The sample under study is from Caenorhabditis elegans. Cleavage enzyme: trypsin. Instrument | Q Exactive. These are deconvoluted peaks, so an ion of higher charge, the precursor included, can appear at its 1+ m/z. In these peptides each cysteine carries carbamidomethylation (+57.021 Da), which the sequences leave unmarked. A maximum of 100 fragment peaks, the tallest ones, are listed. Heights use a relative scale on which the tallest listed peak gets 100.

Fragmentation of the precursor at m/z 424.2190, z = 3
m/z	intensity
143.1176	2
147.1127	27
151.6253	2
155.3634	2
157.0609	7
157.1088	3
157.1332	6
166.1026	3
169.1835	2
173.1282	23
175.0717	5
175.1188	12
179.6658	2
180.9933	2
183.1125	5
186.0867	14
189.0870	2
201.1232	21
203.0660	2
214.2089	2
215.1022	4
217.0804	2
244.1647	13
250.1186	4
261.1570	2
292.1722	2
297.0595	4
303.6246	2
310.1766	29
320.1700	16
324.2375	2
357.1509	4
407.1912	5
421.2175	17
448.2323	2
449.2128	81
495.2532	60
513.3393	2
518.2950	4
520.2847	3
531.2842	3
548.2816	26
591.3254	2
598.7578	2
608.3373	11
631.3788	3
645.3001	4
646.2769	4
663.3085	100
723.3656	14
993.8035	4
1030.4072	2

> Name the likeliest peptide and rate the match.
RYEVDIANYK (confidence 99%)

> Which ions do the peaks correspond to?
ion	m/z
y1 +K	147.1127
y2 +Y	310.1766
y4 +AN	495.2532
y5 +I	608.3373
y6 +D	723.3656
b2 +RY	320.1700
b3 +E	449.2128
b4 +V	548.2816
b5 +D	663.3085
y3-NH3	407.1912
b5-H2O	645.3001
b5-NH3	646.2769
a2	292.1722
a3	421.2175
a4	520.2847
int AN	186.0867
int VD	215.1022

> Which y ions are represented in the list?
y1, y2, y4, y5 and y6.

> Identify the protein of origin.
HMG box domain-containing protein (hmg-1.1, G5EFV4), residues 83 to 92.

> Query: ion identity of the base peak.
The ion observed at m/z 663.3085 is b5. It represents the first 5 residues (RYEVD), charge 1+.